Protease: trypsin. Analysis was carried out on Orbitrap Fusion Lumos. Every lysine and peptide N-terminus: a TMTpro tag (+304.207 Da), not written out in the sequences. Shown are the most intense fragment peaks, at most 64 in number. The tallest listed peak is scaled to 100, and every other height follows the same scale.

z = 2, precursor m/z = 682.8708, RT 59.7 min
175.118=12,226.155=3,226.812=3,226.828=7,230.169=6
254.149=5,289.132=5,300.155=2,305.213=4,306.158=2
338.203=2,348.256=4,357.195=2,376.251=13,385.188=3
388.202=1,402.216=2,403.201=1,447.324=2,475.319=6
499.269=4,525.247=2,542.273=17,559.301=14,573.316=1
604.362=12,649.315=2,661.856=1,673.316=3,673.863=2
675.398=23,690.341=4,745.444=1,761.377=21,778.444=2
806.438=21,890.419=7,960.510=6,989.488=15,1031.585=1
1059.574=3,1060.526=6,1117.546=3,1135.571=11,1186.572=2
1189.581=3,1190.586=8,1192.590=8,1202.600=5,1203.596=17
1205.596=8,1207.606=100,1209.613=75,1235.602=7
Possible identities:
- AVEAMPGVMR - firm
PTMs: only the fixed ones
Formula: C52[13C]7H102N14[15N]2O16S2
Calculated mass: 1363.7277 Da
Error: -0.5 ppm
Matched intensity: 42%
Neutral mass: 1363.727 Da
Fragment ions:
175.118,y1
306.158,y2
559.301,y5
690.341,y6
761.377,y7
890.419,y8
989.488,y9
376.251,b1
475.319,b2
604.362,b3
675.398,b4
806.438,b5
960.510,b7
1059.574,b8
289.132,y2-NH3
388.202,y3-NH3
542.273,y5-NH3
673.316,y6-NH3
348.256,a1
447.324,a2
778.444,a5
1031.585,a8
673.863,parent-H2O++
254.149,internal PGV
300.155,internal VEA
385.188,internal MPGV
305.213,intact tag